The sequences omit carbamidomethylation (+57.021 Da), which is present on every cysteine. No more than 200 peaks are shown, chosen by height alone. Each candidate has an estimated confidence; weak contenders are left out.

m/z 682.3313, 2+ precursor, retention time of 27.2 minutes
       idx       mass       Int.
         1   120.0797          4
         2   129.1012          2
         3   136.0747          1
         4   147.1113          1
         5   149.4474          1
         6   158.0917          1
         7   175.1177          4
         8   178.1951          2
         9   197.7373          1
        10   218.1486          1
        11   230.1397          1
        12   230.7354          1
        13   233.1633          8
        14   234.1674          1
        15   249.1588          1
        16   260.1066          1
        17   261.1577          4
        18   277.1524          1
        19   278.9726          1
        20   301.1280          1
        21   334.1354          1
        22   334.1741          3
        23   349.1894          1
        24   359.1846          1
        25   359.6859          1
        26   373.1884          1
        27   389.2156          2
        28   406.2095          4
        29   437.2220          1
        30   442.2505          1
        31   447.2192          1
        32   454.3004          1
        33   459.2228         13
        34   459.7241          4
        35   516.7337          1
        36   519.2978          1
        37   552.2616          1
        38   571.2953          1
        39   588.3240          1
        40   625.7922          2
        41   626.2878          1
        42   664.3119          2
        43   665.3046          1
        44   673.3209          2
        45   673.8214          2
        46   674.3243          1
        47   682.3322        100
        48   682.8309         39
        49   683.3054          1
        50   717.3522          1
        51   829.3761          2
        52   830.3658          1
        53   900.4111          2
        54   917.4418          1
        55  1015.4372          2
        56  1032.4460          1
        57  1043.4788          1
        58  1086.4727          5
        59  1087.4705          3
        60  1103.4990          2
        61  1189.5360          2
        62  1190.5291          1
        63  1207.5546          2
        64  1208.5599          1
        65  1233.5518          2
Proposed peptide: LFADAEEEQRR
Conf.: 99%
Modifications: none
Calculated monoisotopic mass: 1362.6528 Da
Intensity explained: 86%
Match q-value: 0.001
Protein: Vesicle-fusing ATPase (NSF, P46459)
Species: Homo sapiens
Precursor neutral mass: 1362.648 Da
Order taken from the database: A5-E6, E8-R10
Explained peaks:
- 682.3322: parent++
- 682.8309: parent++ isotope
- 459.2228: y7++
- 233.1633: a2
- 1086.4727: y9-NH3
- 175.1177: y1
- 120.0797: imm(F)
- 261.1577: b2
- 459.7241: y7++ isotope
- 1087.4705: y9-NH3 isotope
- 1015.4372: b9-H2O
- 900.4111: y7-NH3
- 1103.4990: y9
- 829.3761: y6-NH3
- 625.7922: y10++
- 1233.5518: y10-NH3
- 673.3209: parent-H2O++
- 1189.5360: b10
- 673.8214: parent-H2O++ isotope
- 359.1846: y5++
- 674.3243: parent-H2O++ 2nd isotope
- 717.3522: y5
- 571.2953: y4-NH3
- 447.2192: b4
- 588.3240: y4
- 234.1674: a2 isotope
- 917.4418: y7
- 359.6859: y5++ isotope
- 1032.4460: y8
- 334.1354: internal FAD
- 1190.5291: b10 isotope
- 516.7337: y8++
- 552.2616: y9++
- 442.2505: y3-NH3
- 158.0917: y1-NH3

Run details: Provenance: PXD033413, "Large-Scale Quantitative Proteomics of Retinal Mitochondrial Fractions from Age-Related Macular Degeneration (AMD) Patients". The sample is from Homo sapiens. Recorded for this sample: material: retinal pigment epithelium, organelle-enriched fraction; clinical group: early AMD (Minnesota Grading System stage 2). The digest was prepared with trypsin. Analysis was carried out on Orbitrap Fusion Lumos.